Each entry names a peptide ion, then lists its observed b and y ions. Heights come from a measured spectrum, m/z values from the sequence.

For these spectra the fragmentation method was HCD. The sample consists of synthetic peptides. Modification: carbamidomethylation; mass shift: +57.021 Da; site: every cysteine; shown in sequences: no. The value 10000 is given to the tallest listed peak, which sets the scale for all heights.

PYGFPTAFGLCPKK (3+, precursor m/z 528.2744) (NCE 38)
372.261,"10000" (y(3)+)
465.213,"9224" (b(4)+)
702.397,"9175" (y(6)+)
318.145,"5186" (b(3)+)
849.465,"4744" (y(7)+)
532.291,"3979" (y(4)+)
261.123,"2817" (b(2)+)
147.113,"2637" (y(1)+)
920.502,"2610" (y(8)+)
275.208,"2062" (y(2)+)
1021.550,"1588" (y(9)+)
734.351,"1371" (b(7)+)
559.805,"1176" (y(10)++)
1118.603,"1138" (y(10)+)
425.236,"879" (y(7)++)
663.314,"854" (b(6)+)
511.279,"676" (y(9)++)
351.702,"572" (y(6)++)
562.266,"370" (b(5)+)

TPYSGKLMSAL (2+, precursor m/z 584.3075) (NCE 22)
533.784,"10000" (y(10)++)
806.444,"9463" (y(8)+)
534.296,"7197" (y(5)+)
518.760,"7163" (b(10)++)
969.507,"6543" (y(9)+)
485.257,"3406" (y(9)++)
199.108,"3022" (b(2)+)
719.412,"2776" (y(7)+)
132.102,"2698" (y(1)+)
1036.513,"1890" (b(10)+)
878.444,"1820" (b(8)+)
203.139,"1543" (y(2)+)
290.171,"1533" (y(3)+)
965.476,"1531" (b(9)+)
362.171,"1041" (b(3)+)
421.212,"776" (y(4)+)
747.404,"771" (b(7)+)
483.242,"690" (b(9)++)

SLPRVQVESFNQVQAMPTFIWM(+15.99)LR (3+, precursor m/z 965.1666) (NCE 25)
1079.571,"10000" (y(8)+)
842.444,"4429" (b(15)++)
693.362,"3093" (b(12)++)
1210.611,"2180" (y(9)+)
540.289,"2075" (y(8)++)
1281.648,"2053" (y(10)+)
742.896,"2052" (b(13)++)
1409.707,"1980" (y(11)+)
956.491,"1747" (b(17)++)
621.318,"1567" (y(4)+)
909.515,"1493" (b(8)+)
734.402,"1456" (y(5)+)
806.926,"1207" (b(14)++)
780.473,"901" (b(7)+)
629.333,"882" (b(11)++)
1385.717,"765" (b(12)+)
1143.616,"756" (b(10)+)
1257.659,"698" (b(11)+)
881.470,"677" (y(6)+)
907.965,"673" (b(16)++)
435.238,"613" (y(3)+)
681.404,"594" (b(6)+)
605.809,"560" (y(9)++)
996.547,"505" (b(9)+)
175.119,"436" (y(1)+)
1508.775,"414" (y(12)+)
982.518,"363" (y(7)+)

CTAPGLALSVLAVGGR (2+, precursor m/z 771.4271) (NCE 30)
1209.731,"10000" (y(13)+)
605.369,"3840" (y(13)++)
942.573,"3704" (y(10)+)
758.452,"3699" (y(8)+)
871.536,"3279" (y(9)+)
262.086,"1584" (b(2)+)
175.119,"1465" (y(1)+)
289.162,"1310" (y(3)+)
333.123,"1300" (b(3)+)
640.888,"872" (y(14)++)

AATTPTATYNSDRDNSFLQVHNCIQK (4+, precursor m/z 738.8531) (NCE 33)
870.078,"10000" (y(22)+++)
799.388,"5176" (y(6)+)
143.081,"5059" (b(2)+)
662.329,"3364" (y(5)+)
244.129,"3325" (b(3)+)
898.456,"2761" (y(7)+)
804.045,"2632" (y(20)+++)
147.113,"2583" (y(1)+)
837.728,"2532" (y(21)+++)
1205.564,"2207" (y(20)++)
400.198,"1895" (y(6)++)
275.171,"1729" (y(2)+)
1256.088,"1616" (y(21)++)
780.366,"1578" (y(19)+++)
1119.521,"1481" (y(18)++)
1026.515,"1476" (y(8)+)
1170.045,"1443" (y(19)++)
548.286,"1321" (y(4)+)
1037.990,"1134" (y(17)++)
300.157,"1114" (y(7)+++)
449.732,"1046" (y(7)++)
570.303,"1036" (y(9)++)
1139.599,"847" (y(9)+)
879.939,"836" (y(14)++)
746.683,"770" (y(18)+++)
980.968,"730" (y(16)++)
903.761,"625" (y(23)+++)
513.761,"611" (y(8)++)
1304.614,"578" (y(22)++)
345.177,"573" (b(4)+)
388.255,"540" (y(3)+)
744.375,"523" (y(12)++)
1286.667,"277" (y(10)+)
937.444,"276" (y(24)+++)
1487.742,"260" (y(12)+)
715.362,"253" (b(8)+)
692.329,"251" (y(17)+++)
643.837,"224" (y(10)++)
586.962,"215" (y(14)+++)
801.888,"201" (y(13)++)
625.304,"185" (y(15)+++)

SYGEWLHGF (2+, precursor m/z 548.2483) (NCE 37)
223.108,"10000" (y(2)+)
360.167,"3706" (y(3)+)
845.394,"1025" (y(7)+)
166.086,"722" (y(1)+)
251.103,"675" (b(2)+)
473.251,"485" (y(4)+)
659.330,"314" (y(5)+)
308.124,"308" (b(3)+)

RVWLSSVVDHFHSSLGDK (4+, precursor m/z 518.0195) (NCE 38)
442.256,"10000" (b(3)+)
555.340,"5571" (b(4)+)
743.368,"4402" (y(7)+)
606.309,"3818" (y(6)+)
147.113,"3574" (y(1)+)
890.437,"3398" (y(8)+)
729.404,"3391" (b(6)+)
514.251,"3259" (y(9)++)
319.161,"3223" (y(3)+)
621.299,"2617" (y(11)++)
256.177,"2607" (b(2)+)
642.372,"1947" (b(5)+)
571.765,"1897" (y(10)++)
519.277,"1782" (y(5)+)
262.140,"1592" (y(2)+)
432.245,"1449" (y(4)+)
714.349,"1080" (y(13)++)
1027.496,"1037" (y(9)+)
1142.522,"953" (y(10)+)
221.632,"887" (b(3)++)
670.833,"823" (y(12)++)
828.473,"673" (b(7)+)
757.865,"302" (y(14)++)
1241.591,"256" (y(11)+)
321.690,"253" (b(5)++)
1042.568,"225" (b(9)+)

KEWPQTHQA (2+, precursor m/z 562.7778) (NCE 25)
681.331,"10000" (y(6)+)
867.411,"7495" (y(7)+)
444.224,"6323" (b(3)+)
907.442,"5361" (b(7)+)
518.254,"4602" (b(8)++)
996.453,"4177" (y(8)+)
454.225,"2380" (b(7)++)
218.114,"1871" (y(2)+)

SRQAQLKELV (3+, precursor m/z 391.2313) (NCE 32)
684.379,"10000" (b(6)+)
471.262,"9663" (b(8)++)
118.086,"9023" (y(1)+)
571.295,"7744" (b(5)+)
372.199,"7139" (b(3)+)
443.236,"5527" (b(4)+)
244.140,"5137" (b(2)+)
527.804,"3062" (b(9)++)
488.308,"2212" (y(4)+)
812.474,"2134" (b(7)+)
601.392,"1401" (y(5)+)
222.122,"1091" (b(4)++)
186.603,"879" (b(3)++)
941.516,"637" (b(8)+)
231.170,"410" (y(2)+)
406.741,"341" (b(7)++)

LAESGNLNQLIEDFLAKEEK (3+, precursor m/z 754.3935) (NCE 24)
185.128,"10000" (b(2)+)
1039.026,"9868" (y(18)++)
974.505,"8286" (y(17)++)
930.989,"4099" (y(16)++)
1074.545,"3684" (y(19)++)
788.914,"2893" (y(13)++)
314.171,"2747" (b(3)+)
845.457,"1750" (y(14)++)
1040.537,"1476" (b(10)+)
902.478,"1339" (y(15)++)
401.203,"963" (b(4)+)
731.893,"682" (y(12)++)
1108.552,"667" (y(9)+)
276.155,"640" (y(2)+)
667.864,"520" (y(11)++)
611.322,"461" (y(10)++)
604.330,"439" (y(5)+)
405.198,"428" (y(3)+)
1221.636,"421" (y(10)+)
554.780,"417" (y(9)++)
979.509,"378" (y(8)+)
864.483,"339" (y(7)+)
432.745,"315" (y(7)++)
458.225,"311" (b(5)+)
533.293,"285" (y(4)+)
572.267,"254" (b(6)+)
685.352,"248" (b(7)+)
927.453,"243" (b(9)+)
1334.720,"229" (y(11)+)
147.113,"186" (y(1)+)
490.258,"183" (y(8)++)
1576.822,"121" (y(13)+)
1397.691,"90" (b(13)+)
1462.779,"78" (y(12)+)
1058.034,"75" (b(19)++)
799.394,"63" (b(8)+)
993.513,"60" (b(18)++)

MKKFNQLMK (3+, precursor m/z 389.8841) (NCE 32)
147.113,"10000" (y(1)+)
278.153,"5757" (y(2)+)
780.407,"4607" (y(6)+)
391.237,"2654" (y(3)+)
518.802,"2651" (y(8)++)
519.296,"2285" (y(4)+)
908.502,"2164" (y(7)+)
633.339,"1753" (y(5)+)
454.755,"1570" (y(7)++)
260.143,"1418" (b(2)+)
535.306,"1008" (b(4)+)
890.492,"855" (b(7)+)
777.408,"654" (b(6)+)
649.349,"600" (b(5)+)
325.178,"527" (b(5)++)
388.238,"404" (b(3)+)
389.207,"379" (b(6)++)
445.749,"266" (b(7)++)

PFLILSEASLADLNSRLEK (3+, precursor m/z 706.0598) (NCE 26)
936.525,"10000" (y(17)++)
823.441,"9546" (y(15)++)
245.128,"9375" (b(2)+)
358.213,"7915" (b(3)+)
879.983,"7188" (y(16)++)
766.899,"5845" (y(14)++)
1010.060,"3340" (y(18)++)
471.297,"3145" (b(4)+)
584.381,"1627" (b(5)+)
723.383,"1454" (y(13)++)
658.862,"1132" (y(12)++)
147.113,"1019" (y(1)+)
974.527,"1015" (y(8)+)
859.500,"905" (y(7)+)
746.416,"792" (y(6)+)
1045.564,"741" (y(9)+)
871.492,"617" (b(8)+)
430.253,"597" (y(7)++)
864.470,"583" (b(16)++)
523.285,"508" (y(9)++)
623.344,"463" (y(11)++)
1245.680,"452" (y(11)+)
632.373,"410" (y(5)+)
671.413,"328" (b(6)+)
487.767,"320" (y(8)++)
958.524,"295" (b(9)+)
579.828,"282" (y(10)++)
1158.648,"275" (y(10)+)

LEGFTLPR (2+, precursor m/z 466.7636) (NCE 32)
690.393,"10000" (y(6)+)
819.436,"2659" (y(7)+)
486.303,"2152" (y(4)+)
243.134,"2078" (b(2)+)
272.172,"1149" (y(2)+)
633.372,"721" (y(5)+)
300.155,"668" (b(3)+)
385.256,"637" (y(3)+)
175.119,"247" (y(1)+)
317.190,"76" (y(5)++)
548.271,"24" (b(5)+)
243.655,"19" (y(4)++)
447.224,"14" (b(4)+)